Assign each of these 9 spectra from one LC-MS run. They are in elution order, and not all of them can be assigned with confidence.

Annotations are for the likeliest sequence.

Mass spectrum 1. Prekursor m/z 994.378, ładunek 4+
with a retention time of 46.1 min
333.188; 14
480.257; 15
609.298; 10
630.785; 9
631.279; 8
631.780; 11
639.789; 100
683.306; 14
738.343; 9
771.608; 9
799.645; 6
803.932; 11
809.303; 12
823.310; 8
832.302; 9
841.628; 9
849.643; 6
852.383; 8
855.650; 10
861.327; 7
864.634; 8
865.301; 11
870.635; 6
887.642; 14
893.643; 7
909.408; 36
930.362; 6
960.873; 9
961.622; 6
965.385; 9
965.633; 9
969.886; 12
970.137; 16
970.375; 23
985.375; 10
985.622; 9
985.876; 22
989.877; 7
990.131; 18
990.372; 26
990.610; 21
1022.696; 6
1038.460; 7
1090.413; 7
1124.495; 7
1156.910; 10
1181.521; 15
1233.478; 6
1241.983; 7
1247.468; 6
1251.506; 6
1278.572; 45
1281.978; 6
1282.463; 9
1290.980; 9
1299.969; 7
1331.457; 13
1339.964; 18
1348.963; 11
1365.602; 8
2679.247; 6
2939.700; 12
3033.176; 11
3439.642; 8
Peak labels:
y3+ 333.19
y4+ 480.26
y5+ 609.30
y12-H2O++ 630.79
y12-NH3++ 631.28
y12-NH3++ isotope 631.78
y12++ 639.79
y13++ 683.31
y6+ 738.34
b21+++ 803.93
b8+ 823.31
b22+++ 841.63
y7+ 852.38
b23+++ 870.64
y8+ 909.41
p-H3PO4++++ 969.89
p-H3PO4++++ isotope 970.14
p-H2O++++ 989.88
p-NH3++++ 990.13
b28+++ 1022.70
y10+ 1124.50
y11+ 1181.52
y12+ 1278.57
b24-H3PO4++ 1299.97
b24-H2O++ 1339.96
b24++ 1348.96
y13+ 1365.60
Sequences that fit:
* GFN(+0.98)GHGHDEHGS(+79.97)QDERDS(+79.97)DGNLSSPGSQGNEEFGTR: 0.85
Intensity explained: 54%

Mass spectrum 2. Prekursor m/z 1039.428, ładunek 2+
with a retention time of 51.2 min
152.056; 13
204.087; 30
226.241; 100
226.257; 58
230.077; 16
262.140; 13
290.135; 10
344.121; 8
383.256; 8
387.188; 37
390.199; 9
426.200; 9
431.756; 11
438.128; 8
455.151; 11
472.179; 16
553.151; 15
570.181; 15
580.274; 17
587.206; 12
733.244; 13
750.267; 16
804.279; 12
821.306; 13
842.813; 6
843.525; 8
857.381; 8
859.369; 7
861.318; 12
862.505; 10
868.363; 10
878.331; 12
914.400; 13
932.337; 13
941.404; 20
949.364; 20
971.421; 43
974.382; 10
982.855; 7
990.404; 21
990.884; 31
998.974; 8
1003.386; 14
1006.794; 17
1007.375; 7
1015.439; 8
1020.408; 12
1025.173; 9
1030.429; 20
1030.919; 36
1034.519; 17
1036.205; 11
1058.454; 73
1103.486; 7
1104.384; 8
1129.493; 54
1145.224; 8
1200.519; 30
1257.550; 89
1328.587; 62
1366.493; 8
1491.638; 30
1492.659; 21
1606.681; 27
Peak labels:
b2+ 230.08
y2+ 262.14
b3+ 344.12
y3+ 390.20
b4-NH3+ 455.15
b4+ 472.18
b5-NH3+ 570.18
y4+ 580.27
b5+ 587.21
b6-NH3+ 733.24
b6+ 750.27
b7-NH3+ 804.28
b7+ 821.31
y7+ 857.38
b8+ 878.33
y8+ 914.40
b9-NH3+ 932.34
b9+ 949.36
y9+ 971.42
b10+ 1020.41
p-H2O++ 1030.43
p-NH3++ 1030.92
y10+ 1058.45
y11+ 1129.49
y12+ 1200.52
y13+ 1257.55
y14+ 1328.59
y15+ 1491.64
y16+ 1606.68
Sequences that fit:
* DNNQDYAGAASGGGGYW(+3.99)QDK: 0.90
Intensity explained: 55%

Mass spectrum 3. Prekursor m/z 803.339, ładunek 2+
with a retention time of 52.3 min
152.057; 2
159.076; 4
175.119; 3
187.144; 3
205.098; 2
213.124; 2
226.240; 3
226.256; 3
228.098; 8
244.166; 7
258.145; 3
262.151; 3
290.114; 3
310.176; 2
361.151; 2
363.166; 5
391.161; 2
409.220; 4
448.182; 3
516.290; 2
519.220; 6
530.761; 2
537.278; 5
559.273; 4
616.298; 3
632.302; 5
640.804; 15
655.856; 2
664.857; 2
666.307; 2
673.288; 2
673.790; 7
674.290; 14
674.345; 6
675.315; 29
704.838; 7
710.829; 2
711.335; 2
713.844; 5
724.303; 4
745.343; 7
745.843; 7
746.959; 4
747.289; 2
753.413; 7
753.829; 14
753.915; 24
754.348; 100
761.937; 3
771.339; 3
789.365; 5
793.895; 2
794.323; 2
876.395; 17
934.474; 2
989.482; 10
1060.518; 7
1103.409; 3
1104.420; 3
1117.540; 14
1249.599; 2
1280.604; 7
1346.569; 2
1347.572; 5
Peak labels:
b2+ 159.08
y1+ 175.12
b3-H3PO4+ 228.10
y2+ 262.15
int. QFS 363.17
b4-H3PO4+ 391.16
y3+ 409.22
b5-H3PO4+ 448.18
b6-H3PO4+ 519.22
y9++ 530.76
y4+ 537.28
y10++ 559.27
b7-H3PO4+ 632.30
y11++ 640.80
y12-H3PO4++ 675.32
y13-H3PO4++ 710.83
y13-H3PO4++ isotope 711.34
y12++ 724.30
p-H3PO4++ 754.35
y6+ 789.37
y7+ 876.40
y8+ 989.48
y9+ 1060.52
y10+ 1117.54
y11+ 1280.60
Sequences that fit:
* SAS(+79.97)YGALSDHQFSR: 0.99
Intensity explained: 60%

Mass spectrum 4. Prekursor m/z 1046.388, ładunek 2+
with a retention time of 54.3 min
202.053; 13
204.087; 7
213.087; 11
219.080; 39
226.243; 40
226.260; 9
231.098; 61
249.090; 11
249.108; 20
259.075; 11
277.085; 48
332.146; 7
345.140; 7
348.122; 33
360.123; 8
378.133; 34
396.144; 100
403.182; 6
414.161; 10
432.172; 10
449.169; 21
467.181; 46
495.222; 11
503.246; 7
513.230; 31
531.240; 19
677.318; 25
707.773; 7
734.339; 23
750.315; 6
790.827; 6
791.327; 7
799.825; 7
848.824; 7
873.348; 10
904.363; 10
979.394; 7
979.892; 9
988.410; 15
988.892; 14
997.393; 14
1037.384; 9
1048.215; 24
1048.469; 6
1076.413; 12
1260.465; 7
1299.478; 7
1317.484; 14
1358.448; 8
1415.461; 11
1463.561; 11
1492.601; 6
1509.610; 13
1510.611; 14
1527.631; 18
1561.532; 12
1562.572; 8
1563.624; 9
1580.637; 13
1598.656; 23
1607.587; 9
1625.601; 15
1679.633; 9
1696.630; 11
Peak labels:
b2-H2O+ 213.09
int. AM(+15.99) 219.08
b2+ 231.10
int. M(+15.99)E-CO 249.09
y2+ 249.11
int. M(+15.99)E-H2O 259.08
int. M(+15.99)E 277.09
y3-CH4SO+ 332.15
b4+ 345.14
int. AM(+15.99)E 348.12
y3-H2O+ 378.13
y3+ 396.14
y4-CH4SO+ 403.18
b5-H2O+ 414.16
b5+ 432.17
y4-H2O+ 449.17
y4+ 467.18
a6+ 503.25
b6-H2O+ 513.23
b6+ 531.24
y6+ 677.32
y7+ 734.34
b10+ 904.36
p-H3PO4++ 997.39
p-H2O++ 1037.38
b12+ 1076.41
b14-H3PO4+ 1260.47
b15-H3PO4+ 1317.48
b14+ 1358.45
b15+ 1415.46
y15-H3PO4+ 1463.56
b17-H3PO4+ 1527.63
y15+ 1561.53
b18-H3PO4+ 1598.66
b17-H2O+ 1607.59
b17+ 1625.60
b18+ 1696.63
Sequences that fit:
* TEGGSVN(+0.98)GSNGDS(+79.97)DGPLAM(+15.99)ET: 0.45
* TEGGSVNGSN(+0.98)GDS(+79.97)DGPLAM(+15.99)ET: 0.40

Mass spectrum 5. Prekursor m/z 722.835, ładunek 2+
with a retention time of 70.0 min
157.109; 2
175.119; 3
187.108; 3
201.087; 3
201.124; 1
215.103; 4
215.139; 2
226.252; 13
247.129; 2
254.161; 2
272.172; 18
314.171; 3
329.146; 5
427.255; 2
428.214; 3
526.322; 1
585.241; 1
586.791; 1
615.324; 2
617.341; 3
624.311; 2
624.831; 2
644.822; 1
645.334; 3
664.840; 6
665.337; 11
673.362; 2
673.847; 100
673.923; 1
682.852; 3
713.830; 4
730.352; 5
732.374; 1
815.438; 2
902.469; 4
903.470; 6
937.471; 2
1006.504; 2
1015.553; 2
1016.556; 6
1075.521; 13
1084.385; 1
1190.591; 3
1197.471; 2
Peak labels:
y1-H2O+ 157.11
y1+ 175.12
int. VD-CO 187.11
int. VD 215.10
b2+ 254.16
y2+ 272.17
b10-H3PO4++ 586.79
b5+ 615.32
y5-H3PO4+ 617.34
p-H3PO4++ 673.85
p-H2O++ 713.83
b6+ 730.35
y6-H3PO4+ 732.37
b8+ 1006.50
b9-H3PO4+ 1075.52
y10-H3PO4+ 1190.59
Sequences that fit:
* RPFVDDLYS(+79.97)PR: 0.99
Intensity explained: 63%

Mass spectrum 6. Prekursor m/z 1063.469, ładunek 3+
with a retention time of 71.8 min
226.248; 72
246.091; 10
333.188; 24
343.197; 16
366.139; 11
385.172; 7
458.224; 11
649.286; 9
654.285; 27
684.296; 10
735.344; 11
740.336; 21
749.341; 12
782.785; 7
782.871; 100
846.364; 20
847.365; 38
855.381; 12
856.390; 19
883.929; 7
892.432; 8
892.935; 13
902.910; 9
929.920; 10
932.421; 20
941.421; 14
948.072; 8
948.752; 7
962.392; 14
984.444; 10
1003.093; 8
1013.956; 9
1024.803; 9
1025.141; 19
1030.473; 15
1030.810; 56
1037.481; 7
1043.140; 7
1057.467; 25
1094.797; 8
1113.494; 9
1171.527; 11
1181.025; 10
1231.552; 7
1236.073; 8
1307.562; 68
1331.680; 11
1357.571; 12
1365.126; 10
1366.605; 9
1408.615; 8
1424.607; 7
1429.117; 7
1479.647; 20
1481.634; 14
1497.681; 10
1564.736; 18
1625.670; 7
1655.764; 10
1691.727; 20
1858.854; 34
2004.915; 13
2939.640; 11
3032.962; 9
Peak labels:
y3+ 333.19
b3+ 343.20
int. PDAT 385.17
b4+ 458.22
b11++ 649.29
y15++ 654.29
y17++ 740.34
b13++ 749.34
y19++ 846.36
y11+ 847.37
b15++ 855.38
y20++ 902.91
b17-H2O++ 932.42
b17++ 941.42
y12+ 962.39
y23++ 1030.47
p-H3PO4+++ 1030.81
p-H2O+++ 1057.47
b21++ 1171.53
y15+ 1307.56
y28-NH3++ 1357.57
y16+ 1408.62
y17+ 1479.65
b13+ 1497.68
y19+ 1691.73
Sequences that fit:
* KVN(+0.98)DQY(+79.97)GRSPASLPDATPFTDGGGGGGGDTGR: 0.90
Intensity explained: 47%

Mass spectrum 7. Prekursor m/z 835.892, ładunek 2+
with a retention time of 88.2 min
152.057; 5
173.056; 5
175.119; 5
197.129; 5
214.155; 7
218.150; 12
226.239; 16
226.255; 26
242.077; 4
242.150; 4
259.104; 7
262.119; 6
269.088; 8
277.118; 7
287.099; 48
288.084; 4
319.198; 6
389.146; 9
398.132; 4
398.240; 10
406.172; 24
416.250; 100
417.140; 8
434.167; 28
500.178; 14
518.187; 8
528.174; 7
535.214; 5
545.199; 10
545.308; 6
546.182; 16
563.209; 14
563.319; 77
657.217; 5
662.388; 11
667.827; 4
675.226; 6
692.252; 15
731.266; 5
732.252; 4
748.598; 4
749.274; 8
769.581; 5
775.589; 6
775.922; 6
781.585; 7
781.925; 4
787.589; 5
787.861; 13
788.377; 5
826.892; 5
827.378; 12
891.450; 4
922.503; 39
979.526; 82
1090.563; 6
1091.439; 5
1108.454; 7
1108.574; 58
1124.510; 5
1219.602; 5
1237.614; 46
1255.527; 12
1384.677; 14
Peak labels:
b2+ 173.06
y2+ 218.15
a3+ 259.10
int. NF 262.12
b3-H2O+ 269.09
int. FE 277.12
b3+ 287.10
y3+ 319.20
y4-H2O+ 398.24
a4+ 406.17
y4+ 416.25
b4-NH3+ 417.14
b4+ 434.17
a5+ 535.21
b5-H2O+ 545.20
y5-H2O+ 545.31
b5-NH3+ 546.18
b5+ 563.21
y5+ 563.32
y6+ 662.39
b6-NH3+ 675.23
b6+ 692.25
b7-H2O+ 731.27
b7-NH3+ 732.25
b7+ 749.27
p-NH3++ 827.38
y8+ 922.50
y9+ 979.53
y10-H2O+ 1090.56
b10-NH3+ 1091.44
b10+ 1108.45
y10+ 1108.57
y11-H2O+ 1219.60
y11+ 1237.61
b11+ 1255.53
y12+ 1384.68
Sequences that fit:
* N(+0.98)GNFEEGPYVFPTAK: 0.95
Intensity explained: 79%

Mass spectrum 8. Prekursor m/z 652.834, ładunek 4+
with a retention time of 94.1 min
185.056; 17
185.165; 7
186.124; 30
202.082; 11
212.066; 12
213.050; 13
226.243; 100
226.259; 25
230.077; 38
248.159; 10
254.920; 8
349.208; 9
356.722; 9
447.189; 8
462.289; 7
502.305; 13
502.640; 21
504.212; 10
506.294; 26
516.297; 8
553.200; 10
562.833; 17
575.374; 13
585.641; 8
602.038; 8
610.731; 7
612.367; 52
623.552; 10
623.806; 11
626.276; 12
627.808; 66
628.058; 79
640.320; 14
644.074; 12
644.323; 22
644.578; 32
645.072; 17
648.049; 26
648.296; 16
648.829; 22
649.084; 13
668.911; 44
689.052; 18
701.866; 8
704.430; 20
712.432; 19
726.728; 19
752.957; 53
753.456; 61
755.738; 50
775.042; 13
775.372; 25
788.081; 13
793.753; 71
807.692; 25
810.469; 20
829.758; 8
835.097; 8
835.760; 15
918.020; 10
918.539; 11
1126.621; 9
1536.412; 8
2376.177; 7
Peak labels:
a2+ 202.08
b2-H2O+ 212.07
b2-NH3+ 213.05
b2+ 230.08
y13+++ 502.31
y13+++ isotope 502.64
y8++ 506.29
y4+ 516.30
y9++ 562.83
y10++ 612.37
y11++ 668.91
y12++ 704.43
y13++ 752.96
y13++ isotope 753.46
y21+++ 793.75
y14++ 810.47
Sequences that fit:
* DNN(+0.98)SNNNSKDPALVIPLREPIMR: 0.25
* DNNSN(+0.98)NNSKDPALVIPLREPIMR: 0.20
* DNNSNNN(+0.98)SKDPALVIPLREPIMR: 0.20
* DNNSNN(+0.98)NSKDPALVIPLREPIMR: 0.20
Same sequence; the site is what is uncertain.

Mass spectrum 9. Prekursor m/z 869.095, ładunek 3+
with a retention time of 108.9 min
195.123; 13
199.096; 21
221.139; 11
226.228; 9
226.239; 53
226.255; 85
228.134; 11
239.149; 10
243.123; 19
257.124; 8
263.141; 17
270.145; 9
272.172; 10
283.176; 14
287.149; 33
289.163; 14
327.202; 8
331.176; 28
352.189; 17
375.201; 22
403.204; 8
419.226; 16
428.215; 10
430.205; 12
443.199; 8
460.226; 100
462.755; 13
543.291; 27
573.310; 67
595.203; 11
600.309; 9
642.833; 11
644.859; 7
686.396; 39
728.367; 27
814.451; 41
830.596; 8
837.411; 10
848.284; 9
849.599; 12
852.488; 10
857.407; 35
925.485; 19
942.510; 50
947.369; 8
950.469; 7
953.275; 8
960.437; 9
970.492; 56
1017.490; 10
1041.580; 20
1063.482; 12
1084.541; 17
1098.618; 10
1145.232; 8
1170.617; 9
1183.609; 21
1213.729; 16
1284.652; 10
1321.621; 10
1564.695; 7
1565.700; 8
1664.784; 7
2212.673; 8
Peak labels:
int. IN 228.13
int. QQ 257.12
b5-H2O++ 263.14
y2+ 289.16
int. INV 327.20
y3+ 403.20
int. LGQE 428.22
b4+ 430.21
y4-NH3+ 443.20
y4+ 460.23
b5+ 543.29
y5+ 573.31
b6+ 600.31
b12++ 642.83
y6+ 686.40
b7+ 728.37
y7+ 814.45
b8+ 857.41
y8-NH3+ 925.49
y8+ 942.51
b17++ 960.44
b9+ 970.49
y9+ 1041.58
b10+ 1084.54
y10+ 1170.62
b11+ 1183.61
b12+ 1284.65
y11+ 1321.62
b14+ 1564.70
b14+ isotope 1565.70
Sequences that fit:
* GRDTLGQEINVTC(+47.98)EVQQLLGNNR: 0.90
Intensity explained: 56%

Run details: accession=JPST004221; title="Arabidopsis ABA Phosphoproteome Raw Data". This one is from Arabidopsis thaliana. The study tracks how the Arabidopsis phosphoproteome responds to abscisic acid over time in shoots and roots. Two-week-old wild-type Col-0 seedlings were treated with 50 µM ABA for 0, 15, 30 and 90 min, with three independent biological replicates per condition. The enzyme used for digestion was trypsin. The fragmentation method was HCD, and the measurements were made on Q Exactive.